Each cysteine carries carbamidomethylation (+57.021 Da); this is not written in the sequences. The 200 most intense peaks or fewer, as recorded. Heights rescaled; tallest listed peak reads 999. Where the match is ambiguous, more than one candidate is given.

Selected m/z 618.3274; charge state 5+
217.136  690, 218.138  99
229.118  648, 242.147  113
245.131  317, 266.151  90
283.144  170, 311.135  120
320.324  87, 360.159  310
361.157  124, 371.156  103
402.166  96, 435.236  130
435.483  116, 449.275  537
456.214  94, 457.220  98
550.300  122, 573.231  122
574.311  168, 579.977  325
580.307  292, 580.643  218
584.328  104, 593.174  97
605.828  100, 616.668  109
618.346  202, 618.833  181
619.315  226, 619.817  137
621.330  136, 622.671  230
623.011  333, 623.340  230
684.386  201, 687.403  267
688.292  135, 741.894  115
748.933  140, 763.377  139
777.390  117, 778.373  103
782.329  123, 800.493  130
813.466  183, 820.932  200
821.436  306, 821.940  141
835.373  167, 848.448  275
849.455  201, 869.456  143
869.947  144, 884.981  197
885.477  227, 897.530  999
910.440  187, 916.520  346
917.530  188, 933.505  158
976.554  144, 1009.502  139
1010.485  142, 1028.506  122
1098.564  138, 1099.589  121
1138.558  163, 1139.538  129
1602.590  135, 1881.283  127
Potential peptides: {"KIMDFGAFVEVLPGTDGLVHISQLAHHR": "90%"}
PTMs: none | Error: -3.8 ppm | Bonds covered: 9 of 27 | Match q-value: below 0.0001 | Protein: Polyribonucleotide nucleotidyltransferase (pnp, A0A0K2GJQ2) | Order not shown by the fragments: K1-A7, V11-L12, G14-T15, G17-I21, S22-R28
Peaks accounted for: 579.98 y16^3+; 580.31 y16^3+ isotope; 580.64 y16^3+ 2nd isotope; 684.39 y12^2+; 741.89 y13^2+; 763.38 b7; 820.93 y15^2+; 821.44 y15^2+ isotope; 821.94 y15^2+ 2nd isotope; 848.45 y7; 849.46 y7 isotope; 869.46 y16^2+; 910.44 b8; 1009.50 b9; 1138.56 b10

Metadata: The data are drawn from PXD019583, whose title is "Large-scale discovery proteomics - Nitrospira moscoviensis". The biological source of the sample is Nitrospira moscoviensis. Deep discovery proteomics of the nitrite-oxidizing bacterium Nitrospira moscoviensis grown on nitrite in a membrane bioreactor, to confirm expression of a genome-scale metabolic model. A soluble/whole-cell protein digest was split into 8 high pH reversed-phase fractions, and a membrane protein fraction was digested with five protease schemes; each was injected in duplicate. Recorded for this sample: run type: fraction series; strain: M-1; genome: NZ_CP011801.1; material: cells; medium: NOB mineral salts medium with nitrite; setting: membrane bioreactor, steady state; extract: soluble protein fraction, high pH reversed-phase fractionated; fraction: high pH fraction 8. Protease used: trypsin. MS instrument: Q Exactive.